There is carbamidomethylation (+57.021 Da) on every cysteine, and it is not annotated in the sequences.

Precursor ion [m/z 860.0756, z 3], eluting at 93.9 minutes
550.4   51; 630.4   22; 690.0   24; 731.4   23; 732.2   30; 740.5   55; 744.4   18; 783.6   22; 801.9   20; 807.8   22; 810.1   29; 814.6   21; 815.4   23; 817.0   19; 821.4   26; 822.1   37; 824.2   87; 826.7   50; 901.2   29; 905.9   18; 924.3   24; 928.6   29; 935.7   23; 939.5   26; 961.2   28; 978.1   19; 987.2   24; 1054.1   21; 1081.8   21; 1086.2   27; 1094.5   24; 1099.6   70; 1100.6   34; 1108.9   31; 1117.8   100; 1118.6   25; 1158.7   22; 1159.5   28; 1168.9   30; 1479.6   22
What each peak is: 630.4: y6 | 1099.6: y10 | 550.4: y10^2+ | 1094.5: y19^2+ | 1158.7: y20^2+ +E | 822.1: y21^3+ +F | 690.0: b11^2+ | 1479.6: b12 +T | 740.5: b12^2+ | 1117.8: b19^2+ | 731.4: b12-18^2+ | 1081.8: y10-18 or b18^2+ | 1100.6: y10 M+1
Peptide candidates:
#1 DFENTFEHTQETPMQLTLATPK (prob. 90%)
Modifications: none; Elemental formula: C113H172N28O39S; Calculated mass: 2577.2057 Da; Error: -0.3 ppm; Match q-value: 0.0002; Protein match: Fatty acid synthase subunit beta (fas1, Q9UUG0); Residues: 1426-1447; Protein's organism: Schizosaccharomyces pombe; Neutral mass: 2577.205 Da; Residues the ladder does not order: N4-E11, P13-L16, T17-A19, T20-K22

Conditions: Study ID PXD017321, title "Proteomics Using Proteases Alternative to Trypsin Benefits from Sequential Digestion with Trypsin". The sample was sourced from Schizosaccharomyces pombe OY26. The sample: strain: oy26; material: whole cell lysate; extract: in-gel digest with AspN. Digestion protease: Asp-N. Tandem mass spectra were obtained on LTQ Orbitrap Elite by means of CID fragmentation. The fragment scans are low resolution (about ±0.5 m/z).